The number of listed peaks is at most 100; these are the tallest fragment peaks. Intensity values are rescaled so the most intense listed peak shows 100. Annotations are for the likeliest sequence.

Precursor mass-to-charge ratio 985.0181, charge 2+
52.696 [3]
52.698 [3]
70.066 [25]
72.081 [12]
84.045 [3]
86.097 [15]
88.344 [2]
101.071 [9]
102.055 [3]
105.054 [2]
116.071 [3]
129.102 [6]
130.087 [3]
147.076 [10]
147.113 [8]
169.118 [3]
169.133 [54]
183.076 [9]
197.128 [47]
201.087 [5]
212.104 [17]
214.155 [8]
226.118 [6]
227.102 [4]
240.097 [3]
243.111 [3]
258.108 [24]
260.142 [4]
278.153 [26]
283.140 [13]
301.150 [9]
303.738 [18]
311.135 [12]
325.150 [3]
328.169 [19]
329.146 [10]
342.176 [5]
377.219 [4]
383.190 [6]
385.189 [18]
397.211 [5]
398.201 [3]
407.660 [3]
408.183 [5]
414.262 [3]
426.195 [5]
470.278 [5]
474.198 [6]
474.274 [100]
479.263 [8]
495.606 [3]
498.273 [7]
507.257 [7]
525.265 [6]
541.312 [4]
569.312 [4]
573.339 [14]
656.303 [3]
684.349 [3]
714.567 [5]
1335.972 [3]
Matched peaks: 70.066 [imm P], 72.081 [imm V], 84.045 [imm E-H2O], 86.097 [imm L/I], 102.055 [a1], 129.102 [y1-H2O], 130.087 [y1-NH3], 147.113 [y1], 169.133 [internal PV-CO], 183.076 [b2-H2O], 197.128 [internal PV], 201.087 [b2], 226.118 [internal GAP], 240.097 [b3-H2O], 258.108 [b3], 260.142 [y2-H2O], 278.153 [y2], 301.150 [a4], 311.135 [b4-H2O], 328.169 [internal PVM], 329.146 [b4], 377.219 [y3], 385.189 [internal PVMG], 398.201 [a5], 408.183 [b5-H2O], 426.195 [b5], 474.274 [y4], 498.273 [internal PVMGI], 507.257 [b6-H2O], 525.265 [b6], 569.312 [internal PVMGIA], 573.339 [y5], 656.303 [b7]
Candidate: EAGAPVMGIANSAGGIVPVMK (99%)
Modified residues: none; Elemental formula: C85H145N23O26S2; Monoisotopic mass: 1968.0173 Da; Precursor mass error: +2.2 ppm; Bond coverage: 11 of 20; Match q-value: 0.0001; Organism: Fructobacillus tropaeoli; Precursor neutral mass: 1968.022 Da; Order taken from the database: E1-A2, G8-I16

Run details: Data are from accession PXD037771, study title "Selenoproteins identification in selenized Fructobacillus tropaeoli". Sample: Fructobacillus tropaeoli. Conditions of this sample: strain: CRL 2034; material: cell-free extract; medium: MRSf; time: 24 h growth; extract: size-exclusion chromatography selenium peak fraction, trypsin digest. Proteolysis: trypsin. The fragmentation method was HCD, and the measurements were made on Q Exactive HF.